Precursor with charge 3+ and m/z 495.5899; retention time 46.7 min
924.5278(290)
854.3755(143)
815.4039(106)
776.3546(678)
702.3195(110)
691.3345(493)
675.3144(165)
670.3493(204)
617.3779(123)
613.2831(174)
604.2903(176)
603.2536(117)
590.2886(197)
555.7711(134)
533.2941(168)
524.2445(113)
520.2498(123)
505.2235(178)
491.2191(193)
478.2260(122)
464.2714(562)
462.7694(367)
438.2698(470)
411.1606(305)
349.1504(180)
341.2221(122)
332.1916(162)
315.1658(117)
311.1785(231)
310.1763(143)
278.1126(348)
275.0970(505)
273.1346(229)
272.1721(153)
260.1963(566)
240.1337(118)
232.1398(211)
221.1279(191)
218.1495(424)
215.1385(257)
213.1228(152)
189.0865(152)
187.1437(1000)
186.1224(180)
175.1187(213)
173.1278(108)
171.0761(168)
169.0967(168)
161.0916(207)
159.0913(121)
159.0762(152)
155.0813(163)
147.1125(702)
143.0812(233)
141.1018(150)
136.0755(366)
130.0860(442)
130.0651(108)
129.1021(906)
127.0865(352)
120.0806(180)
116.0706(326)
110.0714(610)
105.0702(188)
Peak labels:
* 110.0714 = imm H
* 129.1021 = y1-18
* 130.0860 = y1-17
* 147.1125 = y1
* 159.0762 = a2
* 260.1963 = y2
* 411.1606 = int HGTD
* 533.2941 = y5
* 555.7711 = b10(2+)
* 603.2536 = b5
* 613.2831 = b11(2+)
* 670.3493 = y6
* 702.3195 = b6
* 815.4039 = b7
Proposed sequence: DAK(+57.02)AC(+57.02)VIHGTDLK - 40% / (+57.02)-DAKAC(+57.02)VIHGTDLK - 15% / D(+57.02)AKAC(+57.02)VIHGTDLK - 5%
The peaks do not settle the modification site.
Neutral mass: 1483.748 Da

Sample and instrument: Species: Mus musculus. Recorded for this sample: genotype: wild type. Enzyme: trypsin. Tandem mass spectra were obtained on Q Exactive Plus by means of HCD fragmentation.